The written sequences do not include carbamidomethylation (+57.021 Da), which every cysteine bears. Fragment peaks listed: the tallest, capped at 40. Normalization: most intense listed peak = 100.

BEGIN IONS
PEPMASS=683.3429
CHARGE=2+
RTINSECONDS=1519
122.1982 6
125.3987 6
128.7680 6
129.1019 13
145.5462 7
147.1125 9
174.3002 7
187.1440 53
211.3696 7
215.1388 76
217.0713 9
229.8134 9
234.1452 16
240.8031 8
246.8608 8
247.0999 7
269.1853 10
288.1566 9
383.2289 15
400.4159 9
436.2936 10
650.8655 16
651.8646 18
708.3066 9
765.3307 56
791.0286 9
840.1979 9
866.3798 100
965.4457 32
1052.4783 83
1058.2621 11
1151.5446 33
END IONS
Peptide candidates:
  TLVSVTGANTCSR (0.99)
Modified residues: only the fixed ones
Chemical formula: C54H96N18O21S
Calculated monoisotopic mass: 1364.6718 Da
Bond coverage: 6 of 12
Source protein: T9SS sorting signal type C domain-containing protein (Fjoh_0803, A5FLT3)
Taxon: Flavobacterium johnsoniae
Annotated peaks:
708.3066 y6
765.3307 y7
866.3798 y8
965.4457 y9
1052.4783 y10
1151.5446 y11
215.1388 b2
383.2289 b4-H2O
187.1440 a2
288.1566 SVT internal

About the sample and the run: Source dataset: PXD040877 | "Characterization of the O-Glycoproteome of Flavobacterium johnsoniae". Organism(s): Flavobacterium johnsoniae UW101. Sample details: strain: UW101; extract: SDS-PAGE gel bands, trypsin digest. Proteins were proteolysed with trypsin. The instrument used was Orbitrap Fusion Lumos.